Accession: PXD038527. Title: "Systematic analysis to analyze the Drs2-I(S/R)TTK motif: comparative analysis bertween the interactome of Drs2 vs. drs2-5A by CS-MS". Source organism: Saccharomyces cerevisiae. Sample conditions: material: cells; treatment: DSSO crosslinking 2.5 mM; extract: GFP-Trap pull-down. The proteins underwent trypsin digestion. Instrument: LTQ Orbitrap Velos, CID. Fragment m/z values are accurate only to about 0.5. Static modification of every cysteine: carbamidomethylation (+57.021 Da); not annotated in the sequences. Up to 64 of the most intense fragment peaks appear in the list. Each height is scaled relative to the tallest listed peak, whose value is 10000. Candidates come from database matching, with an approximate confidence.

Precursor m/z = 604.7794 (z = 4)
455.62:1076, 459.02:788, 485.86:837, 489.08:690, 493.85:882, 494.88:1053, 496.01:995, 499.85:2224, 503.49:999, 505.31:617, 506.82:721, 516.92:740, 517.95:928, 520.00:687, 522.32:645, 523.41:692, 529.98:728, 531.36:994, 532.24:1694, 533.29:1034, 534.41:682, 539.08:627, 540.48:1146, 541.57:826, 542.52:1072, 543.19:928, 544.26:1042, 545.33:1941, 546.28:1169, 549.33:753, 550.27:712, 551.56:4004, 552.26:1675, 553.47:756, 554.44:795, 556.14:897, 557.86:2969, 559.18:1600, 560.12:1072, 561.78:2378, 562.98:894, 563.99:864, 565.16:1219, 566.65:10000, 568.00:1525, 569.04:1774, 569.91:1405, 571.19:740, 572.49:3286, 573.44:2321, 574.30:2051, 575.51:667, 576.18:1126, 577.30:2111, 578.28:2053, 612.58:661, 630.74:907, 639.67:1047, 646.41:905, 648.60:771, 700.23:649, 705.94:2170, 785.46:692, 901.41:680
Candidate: RAEGSHANSPDSSNSN(+0.98)GTTPISTK [40%]; else RAEGSHANSPDSSN(+0.98)SNGTTPISTK [5%]
Same sequence; the site is what is uncertain.
Precursor neutral mass: 2415.088 Da
Peak assignments (best match): [(545.33, "y5"), (561.78, "b11(2+)"), (646.41, "y6")]